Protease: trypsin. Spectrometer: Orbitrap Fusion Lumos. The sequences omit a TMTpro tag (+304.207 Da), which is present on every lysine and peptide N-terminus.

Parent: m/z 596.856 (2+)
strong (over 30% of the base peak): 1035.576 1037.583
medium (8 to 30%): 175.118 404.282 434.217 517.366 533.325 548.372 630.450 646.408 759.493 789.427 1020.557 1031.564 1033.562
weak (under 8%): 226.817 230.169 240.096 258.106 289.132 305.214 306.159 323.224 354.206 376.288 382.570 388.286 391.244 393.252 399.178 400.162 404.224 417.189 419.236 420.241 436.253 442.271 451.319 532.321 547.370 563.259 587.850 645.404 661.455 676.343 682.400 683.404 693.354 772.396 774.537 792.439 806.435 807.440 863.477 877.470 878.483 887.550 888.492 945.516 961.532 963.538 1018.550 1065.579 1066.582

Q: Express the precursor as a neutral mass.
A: 1191.697 Da, calculated as (m/z − 1.00728) × 2.

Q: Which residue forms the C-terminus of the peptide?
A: R, that is, arginine.

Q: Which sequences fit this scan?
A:
1. VLIEQMR [firm]

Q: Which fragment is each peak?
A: y1 (175.118), y2-NH3 (289.132), tag ion (305.214), y2 (306.159), a1 (376.288), b1 (404.282), y3-NH3 (417.189), y3 (434.217), b2 (517.366), y4 (563.259), precursor-H2O++ (587.850), b3 (630.450), y5 (676.343), b4 (759.493), y6-NH3 (772.396), y6 (789.427), b5 (887.550)

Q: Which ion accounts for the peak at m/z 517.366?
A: The ion at m/z 517.366 is b2, corresponding to the first 2 residues (VL), charge 1+.

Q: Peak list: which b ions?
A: b1, b2, b3, b4 and b5.